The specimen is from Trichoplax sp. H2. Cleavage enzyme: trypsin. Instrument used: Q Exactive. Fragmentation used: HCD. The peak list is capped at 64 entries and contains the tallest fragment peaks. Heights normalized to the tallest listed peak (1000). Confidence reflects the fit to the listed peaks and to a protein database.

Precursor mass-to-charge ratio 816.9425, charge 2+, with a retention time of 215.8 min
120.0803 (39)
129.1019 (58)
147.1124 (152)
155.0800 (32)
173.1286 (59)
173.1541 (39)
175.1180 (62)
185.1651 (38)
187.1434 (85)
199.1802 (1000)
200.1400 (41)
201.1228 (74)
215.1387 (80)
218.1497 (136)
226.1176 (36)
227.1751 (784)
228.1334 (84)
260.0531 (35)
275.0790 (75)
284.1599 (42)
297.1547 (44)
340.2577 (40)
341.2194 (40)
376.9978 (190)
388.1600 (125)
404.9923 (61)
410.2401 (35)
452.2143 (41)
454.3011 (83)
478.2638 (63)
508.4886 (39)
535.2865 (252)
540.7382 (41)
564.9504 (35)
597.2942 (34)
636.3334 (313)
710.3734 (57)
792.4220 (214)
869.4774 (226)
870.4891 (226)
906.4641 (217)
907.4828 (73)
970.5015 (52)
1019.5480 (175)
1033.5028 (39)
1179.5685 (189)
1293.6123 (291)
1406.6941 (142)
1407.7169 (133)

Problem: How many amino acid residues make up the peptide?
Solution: Length: 15 residues.

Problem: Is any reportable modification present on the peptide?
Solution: Yes - carbamidomethylation on C5.

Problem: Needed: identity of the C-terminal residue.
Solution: Lysine, symbol K.

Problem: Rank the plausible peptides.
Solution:
1) IIINC[Carbamidomethyl]LNGVTGPYAK, probability 0.99

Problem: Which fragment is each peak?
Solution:
mz,ion
147.1124,y1
218.1497,y2
478.2638,y4
535.2865,y5
636.3334,y6
792.4220,y8
906.4641,y9
1019.5480,y10
1179.5685,y11
1293.6123,y12
1406.6941,y13
227.1751,b2
340.2577,b3
454.3011,b4
129.1019,y1-H2O
200.1400,y2-H2O
201.1228,y2-NH3
199.1802,a2
155.0800,int. GP
228.1334,int. IN
275.0790,int. NC[Carbamidomethyl]
341.2194,int. IIN

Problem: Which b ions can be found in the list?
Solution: b2, b3 and b4.

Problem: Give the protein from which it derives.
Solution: phosphoglucomutase (alpha-D-glucose-1,6-bisphosphate-dependent) (TRIADDRAFT_29275, B3S4S6, Trichoplax adhaerens), residues 220 to 234.